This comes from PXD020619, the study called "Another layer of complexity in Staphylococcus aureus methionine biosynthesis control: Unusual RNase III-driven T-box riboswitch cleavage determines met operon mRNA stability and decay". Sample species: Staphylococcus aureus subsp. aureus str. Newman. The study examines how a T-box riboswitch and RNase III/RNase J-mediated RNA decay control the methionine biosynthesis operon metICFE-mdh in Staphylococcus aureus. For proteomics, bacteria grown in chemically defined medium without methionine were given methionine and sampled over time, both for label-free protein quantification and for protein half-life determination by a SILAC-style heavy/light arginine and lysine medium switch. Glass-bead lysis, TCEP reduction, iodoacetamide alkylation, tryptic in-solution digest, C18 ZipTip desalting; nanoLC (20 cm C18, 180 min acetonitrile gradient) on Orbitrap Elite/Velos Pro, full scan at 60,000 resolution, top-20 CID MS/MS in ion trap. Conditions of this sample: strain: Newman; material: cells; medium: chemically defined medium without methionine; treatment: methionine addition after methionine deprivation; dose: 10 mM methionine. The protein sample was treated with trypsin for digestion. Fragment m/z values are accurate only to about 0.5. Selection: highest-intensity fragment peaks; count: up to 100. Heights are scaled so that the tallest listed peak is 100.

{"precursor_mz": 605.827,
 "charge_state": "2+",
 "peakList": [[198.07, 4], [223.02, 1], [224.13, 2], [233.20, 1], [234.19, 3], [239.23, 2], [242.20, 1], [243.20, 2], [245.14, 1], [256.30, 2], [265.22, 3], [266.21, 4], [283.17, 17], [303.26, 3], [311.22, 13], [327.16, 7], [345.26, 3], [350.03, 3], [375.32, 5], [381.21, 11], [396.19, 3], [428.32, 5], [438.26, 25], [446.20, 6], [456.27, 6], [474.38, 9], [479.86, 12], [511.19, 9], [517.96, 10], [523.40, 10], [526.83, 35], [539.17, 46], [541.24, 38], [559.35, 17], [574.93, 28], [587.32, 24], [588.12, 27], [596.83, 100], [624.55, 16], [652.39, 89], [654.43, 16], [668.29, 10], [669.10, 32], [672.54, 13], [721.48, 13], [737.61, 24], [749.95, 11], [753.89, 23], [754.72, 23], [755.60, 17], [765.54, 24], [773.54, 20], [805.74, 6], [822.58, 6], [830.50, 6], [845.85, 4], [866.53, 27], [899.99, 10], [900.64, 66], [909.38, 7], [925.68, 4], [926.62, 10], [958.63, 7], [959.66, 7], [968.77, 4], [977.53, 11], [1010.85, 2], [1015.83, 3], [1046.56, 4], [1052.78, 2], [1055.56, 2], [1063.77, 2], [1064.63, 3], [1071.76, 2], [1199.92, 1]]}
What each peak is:
234.19  y2
381.21  y3
438.26  y4
539.17  y5
652.39  y6
765.54  y7
866.53  y8
526.83  y9(2+)
345.26  b3
446.20  b4
559.35  b5
672.54  b6
773.54  b7
830.50  b8
977.53  b9
1064.63  b10
517.96  y9-18(2+)
327.16  b3-18
428.32  b4-18
541.24  b5-18
654.43  b6-18
1046.56  b10-18
596.83  precursor-18(2+)
Proposed sequence: GTWTILTGFSK
P(correct): 0.99
Mods: none
Chemical formula: C57H87N13O16
Bond coverage: 9 of 10
Source protein: Staphylococcal tandem lipoprotein (lpl9nm, A0A0H3K710)
Protein positions: 82-92
Observed mass: 1209.639 Da